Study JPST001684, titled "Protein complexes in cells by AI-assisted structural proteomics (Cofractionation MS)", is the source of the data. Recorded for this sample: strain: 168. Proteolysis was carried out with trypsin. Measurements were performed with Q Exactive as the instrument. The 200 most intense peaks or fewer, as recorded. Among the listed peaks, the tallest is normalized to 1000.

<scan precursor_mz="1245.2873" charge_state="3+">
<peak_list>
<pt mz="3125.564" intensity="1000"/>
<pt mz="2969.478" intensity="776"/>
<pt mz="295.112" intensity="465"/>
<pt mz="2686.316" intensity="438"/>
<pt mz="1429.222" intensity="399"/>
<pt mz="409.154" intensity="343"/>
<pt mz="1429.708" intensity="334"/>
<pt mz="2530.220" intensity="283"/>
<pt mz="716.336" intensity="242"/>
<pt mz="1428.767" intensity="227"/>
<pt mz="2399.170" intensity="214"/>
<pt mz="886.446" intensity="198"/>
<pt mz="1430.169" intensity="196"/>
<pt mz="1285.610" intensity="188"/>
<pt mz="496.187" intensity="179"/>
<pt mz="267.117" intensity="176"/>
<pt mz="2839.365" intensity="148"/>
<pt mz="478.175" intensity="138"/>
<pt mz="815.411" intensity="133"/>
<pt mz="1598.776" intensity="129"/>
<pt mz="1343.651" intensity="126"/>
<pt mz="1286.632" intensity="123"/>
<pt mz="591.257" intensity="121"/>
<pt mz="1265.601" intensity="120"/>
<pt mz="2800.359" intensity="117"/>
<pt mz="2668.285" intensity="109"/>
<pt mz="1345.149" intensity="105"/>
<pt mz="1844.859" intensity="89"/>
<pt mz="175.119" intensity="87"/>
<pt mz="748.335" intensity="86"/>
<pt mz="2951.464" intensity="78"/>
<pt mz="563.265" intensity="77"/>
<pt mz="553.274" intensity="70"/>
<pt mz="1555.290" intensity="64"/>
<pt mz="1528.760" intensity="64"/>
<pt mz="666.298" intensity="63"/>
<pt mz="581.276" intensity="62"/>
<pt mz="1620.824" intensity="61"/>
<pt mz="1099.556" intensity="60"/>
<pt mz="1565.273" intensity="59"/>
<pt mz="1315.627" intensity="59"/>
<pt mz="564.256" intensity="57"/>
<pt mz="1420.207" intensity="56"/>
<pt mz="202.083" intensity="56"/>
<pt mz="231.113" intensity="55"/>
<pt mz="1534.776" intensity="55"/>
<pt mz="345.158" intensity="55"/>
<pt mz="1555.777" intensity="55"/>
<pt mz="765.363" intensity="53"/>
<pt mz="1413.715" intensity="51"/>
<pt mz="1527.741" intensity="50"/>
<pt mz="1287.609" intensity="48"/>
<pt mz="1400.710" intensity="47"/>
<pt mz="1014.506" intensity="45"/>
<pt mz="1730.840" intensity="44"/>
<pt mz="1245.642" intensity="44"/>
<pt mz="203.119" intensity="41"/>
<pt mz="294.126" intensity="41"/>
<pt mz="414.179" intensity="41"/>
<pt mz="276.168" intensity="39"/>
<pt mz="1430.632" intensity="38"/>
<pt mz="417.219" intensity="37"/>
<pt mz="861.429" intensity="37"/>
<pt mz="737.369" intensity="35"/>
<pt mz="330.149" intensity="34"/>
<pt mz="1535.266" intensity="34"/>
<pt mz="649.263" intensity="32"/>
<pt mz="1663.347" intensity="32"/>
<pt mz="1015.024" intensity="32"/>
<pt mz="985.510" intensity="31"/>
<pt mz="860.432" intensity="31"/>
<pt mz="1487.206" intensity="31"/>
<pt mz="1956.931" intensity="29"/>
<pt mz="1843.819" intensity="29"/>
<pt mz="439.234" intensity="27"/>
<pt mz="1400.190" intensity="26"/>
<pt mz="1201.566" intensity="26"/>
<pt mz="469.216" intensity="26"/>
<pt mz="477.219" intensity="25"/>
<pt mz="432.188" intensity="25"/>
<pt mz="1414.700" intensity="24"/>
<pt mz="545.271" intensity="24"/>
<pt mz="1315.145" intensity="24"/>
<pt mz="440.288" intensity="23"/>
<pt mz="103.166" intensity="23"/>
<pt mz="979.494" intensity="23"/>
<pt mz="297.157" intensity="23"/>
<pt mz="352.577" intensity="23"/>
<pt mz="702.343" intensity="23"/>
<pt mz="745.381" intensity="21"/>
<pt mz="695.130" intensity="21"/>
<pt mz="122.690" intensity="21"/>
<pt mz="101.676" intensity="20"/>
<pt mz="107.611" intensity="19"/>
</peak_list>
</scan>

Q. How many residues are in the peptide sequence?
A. It has 35 residues.

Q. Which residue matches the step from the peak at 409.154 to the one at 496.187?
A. Between the peaks lies a gap of 87.033, matching serine (S), for which the residue mass is 87.032.

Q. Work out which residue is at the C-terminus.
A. Arginine (R)

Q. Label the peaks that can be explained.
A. 3125.564 y30 | 2969.478 y28 | 295.112 b2 | 2686.316 y25 | 409.154 b3 | 2530.220 y23 | 716.336 y5 | 2399.170 y22 | 886.446 y7 | 1285.610 y11 | 496.187 b4 | 267.117 a2 | 2839.365 y27-17 | 478.175 b4-18 | 815.411 y6 | 1598.776 y14 | 1343.651 y25(2+) | 591.257 b5-18 | 1265.601 y23(2+) | 2668.285 y25-18 | 175.119 y1 | 748.335 b7-17 | 2951.464 y28-18 | 553.274 y4 | 666.298 b6 | 1099.556 y9 | 1420.207 y27-17(2+) | 202.083 internal NS | 231.113 b2-64 | 1534.776 y29(2+) | 345.158 b3-64 | 765.363 b7 | 1413.715 y12 | 1527.741 y13 | 1014.506 y18(2+) | 276.168 y2 | 861.429 b8-17 | 737.369 a7 | 1535.266 y29(2+)+i | 649.263 b6-17 | 1663.347 y32(2+) | 985.510 y8 | 860.432 b8-18 | 1956.931 y17 | 439.234 y3 | 1400.190 y26(2+) | 432.188 b4-64 | 545.271 b5-64 | 1315.145 y24(2+)

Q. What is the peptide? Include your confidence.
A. M(ox)FNSIGVIGLGVMGSNIALNMANKGENVAVYNYTR, probability 0.99

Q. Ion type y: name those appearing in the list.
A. y1, y2, y3, y4, y5, y6, y7, y8, y9, y11, y12, y13, y14, y17, y18, y22, y23, y24, y25, y26, y28, y29, y30 and y32.

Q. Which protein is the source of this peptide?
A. 6-phosphogluconate dehydrogenase, NAD(+)-dependent, decarboxylating (gntZ, P12013), residues 1 to 35.

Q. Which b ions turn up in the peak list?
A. b2, b3, b4, b6 and b7.